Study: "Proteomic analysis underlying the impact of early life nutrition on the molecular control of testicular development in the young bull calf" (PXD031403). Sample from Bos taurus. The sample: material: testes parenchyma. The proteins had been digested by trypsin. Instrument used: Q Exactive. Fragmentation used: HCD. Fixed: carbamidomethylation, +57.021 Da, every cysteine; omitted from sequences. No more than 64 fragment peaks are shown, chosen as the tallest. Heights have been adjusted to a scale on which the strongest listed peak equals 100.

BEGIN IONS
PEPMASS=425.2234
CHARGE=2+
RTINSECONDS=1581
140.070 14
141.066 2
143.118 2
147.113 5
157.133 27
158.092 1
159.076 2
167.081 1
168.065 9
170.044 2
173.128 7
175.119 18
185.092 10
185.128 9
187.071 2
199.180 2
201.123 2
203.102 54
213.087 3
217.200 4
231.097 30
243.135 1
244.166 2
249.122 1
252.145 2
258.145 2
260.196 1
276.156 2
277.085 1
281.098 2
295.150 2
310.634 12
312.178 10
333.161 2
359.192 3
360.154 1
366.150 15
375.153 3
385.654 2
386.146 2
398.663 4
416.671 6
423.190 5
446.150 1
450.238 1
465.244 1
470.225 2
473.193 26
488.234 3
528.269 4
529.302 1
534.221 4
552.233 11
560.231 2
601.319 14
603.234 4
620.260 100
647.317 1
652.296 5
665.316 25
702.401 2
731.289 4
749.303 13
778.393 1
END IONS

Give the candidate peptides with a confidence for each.
  ALIEM(ox)EK (near certain)

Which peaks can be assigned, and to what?
157.133: a2+, 665.316: y5+, 601.319: y5-CH4SO+, 552.233: y4+, 185.128: b2+, 147.113: y1+, 423.190: y3+, 534.221: y4-H2O+, 488.234: y4-CH4SO+, 359.192: y3-CH4SO+, 333.161: y5++, 258.145: y2-H2O+, 276.156: y2+, 778.393: y6+

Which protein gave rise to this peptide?
Non-POU domain-containing octamer-binding protein (NONO, Q2KJ42), residues 272 to 278.

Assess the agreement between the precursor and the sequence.
Calc. m/z 425.2230, error +1.0 ppm.

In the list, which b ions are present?
b2.